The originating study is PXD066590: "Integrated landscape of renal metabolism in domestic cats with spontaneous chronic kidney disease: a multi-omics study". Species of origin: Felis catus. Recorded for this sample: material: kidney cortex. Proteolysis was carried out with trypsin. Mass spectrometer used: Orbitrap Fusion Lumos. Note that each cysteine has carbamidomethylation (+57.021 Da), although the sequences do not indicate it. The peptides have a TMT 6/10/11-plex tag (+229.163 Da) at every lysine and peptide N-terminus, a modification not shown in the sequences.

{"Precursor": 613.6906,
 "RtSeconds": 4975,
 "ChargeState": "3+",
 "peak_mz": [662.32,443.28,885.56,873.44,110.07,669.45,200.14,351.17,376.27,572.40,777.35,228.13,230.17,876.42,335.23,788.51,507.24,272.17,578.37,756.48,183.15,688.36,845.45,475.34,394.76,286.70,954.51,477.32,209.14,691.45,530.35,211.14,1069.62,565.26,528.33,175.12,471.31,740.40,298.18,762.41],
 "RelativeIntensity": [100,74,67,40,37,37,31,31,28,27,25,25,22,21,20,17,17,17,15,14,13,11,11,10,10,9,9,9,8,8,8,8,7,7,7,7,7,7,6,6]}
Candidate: QLGCGQPLSPPVK
Match confidence: 0.99
Modifications: only the fixed ones
Molecular formula: C76[13C]8H141N19[15N]2O22S
Share of listed intensity explained: 30%
Source protein: SRCR domain-containing protein (PRSS12, A0ABI7X0T3)
Location: 439-451
Precursor neutral mass: 1838.050 Da
Order taken from the database: Q1-L2, G5-Q6, P7-L8
Peak annotations:
- 230.17: tag ion
- 286.70: y3^2
- 298.18: internal-PLS
- 335.23: y4^2
- 376.27: y1
- 471.31: b2
- 475.34: y2
- 528.33: b3
- 572.40: y3
- 669.45: y4
- 688.36: b4
- 756.48: y5
- 845.45: a6
- 873.44: b6